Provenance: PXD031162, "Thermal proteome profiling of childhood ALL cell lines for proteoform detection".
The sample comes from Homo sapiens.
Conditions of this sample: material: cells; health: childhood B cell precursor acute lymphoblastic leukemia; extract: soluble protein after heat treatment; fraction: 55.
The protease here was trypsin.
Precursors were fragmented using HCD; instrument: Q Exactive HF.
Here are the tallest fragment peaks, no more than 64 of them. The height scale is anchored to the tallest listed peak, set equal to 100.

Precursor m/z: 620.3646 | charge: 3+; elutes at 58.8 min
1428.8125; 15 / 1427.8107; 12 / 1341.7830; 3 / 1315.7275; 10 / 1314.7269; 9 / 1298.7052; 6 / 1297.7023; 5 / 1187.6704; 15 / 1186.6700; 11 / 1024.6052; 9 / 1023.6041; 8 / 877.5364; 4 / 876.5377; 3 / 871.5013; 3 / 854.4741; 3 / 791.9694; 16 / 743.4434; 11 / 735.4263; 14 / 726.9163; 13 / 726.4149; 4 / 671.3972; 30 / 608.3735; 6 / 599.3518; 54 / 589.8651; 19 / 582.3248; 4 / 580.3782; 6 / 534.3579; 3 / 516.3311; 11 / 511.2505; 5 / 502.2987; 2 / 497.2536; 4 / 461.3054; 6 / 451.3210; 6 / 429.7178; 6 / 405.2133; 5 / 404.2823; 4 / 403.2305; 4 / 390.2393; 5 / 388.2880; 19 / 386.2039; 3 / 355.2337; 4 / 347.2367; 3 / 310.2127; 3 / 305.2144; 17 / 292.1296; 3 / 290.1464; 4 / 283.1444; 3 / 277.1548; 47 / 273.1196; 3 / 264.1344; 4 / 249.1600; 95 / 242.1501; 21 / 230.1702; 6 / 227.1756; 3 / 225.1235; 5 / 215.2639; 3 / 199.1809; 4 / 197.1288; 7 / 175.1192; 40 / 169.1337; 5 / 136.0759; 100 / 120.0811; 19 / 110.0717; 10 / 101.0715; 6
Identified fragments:
y(1) +R: 175.1192
y(2) +D: 290.1464
y(3) +I: 403.2305
y(4) +V: 502.2987
y(5) +P: 599.3518
y(6)^2 +K(tmtpro): 516.3311
y(7)^2 +F: 589.8651
y(8) +Y: 1341.7830
y(8)^2: 671.3972
y(9)^2 +Q: 735.4263
y(10)^2 +L: 791.9694
b(2) +YL: 277.1548
b(3) +L: 390.2393
y(2)-NH3: 273.1196
y(3)-NH3: 386.2039
y(5)-NH3: 582.3248
y(9)-H2O^2: 726.4149
y(9)-NH3^2: 726.9163
a(2): 249.1600
internal-PV-CO: 169.1337
internal-PV: 197.1288
internal-LL-CO: 199.1809
internal-LL: 227.1756
internal-LQ: 242.1501
internal-QY-CO: 264.1344
internal-QY: 292.1296
internal-PVI: 310.2127
internal-LLQ: 355.2337
internal-LQY: 405.2133
internal-FK(tmtpro): 580.3782
internal-YFK(tmtpro): 743.4434
internal-QYFK(tmtpro): 871.5013
Imm-Q: 101.0715
Imm-F: 120.0811
Imm-Y: 136.0759
intact tag: 305.2144
Likeliest peptide: YLLQYFK(tmtpro)PVIDR (confidence 99%)
Chemical formula: C84[13C]7H140N18[15N]2O21
Calculated monoisotopic mass: 1858.0677 Da
Mass error: +2.3 ppm
Share of listed intensity explained: 75%
Backbone bonds with an ion: 10 of 11
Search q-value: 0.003
Protein: Endoplasmic reticulum aminopeptidase 2 (ERAP2, Q6P179)
Protein positions: 725-736
Residues whose order the peaks leave open: Y1-L2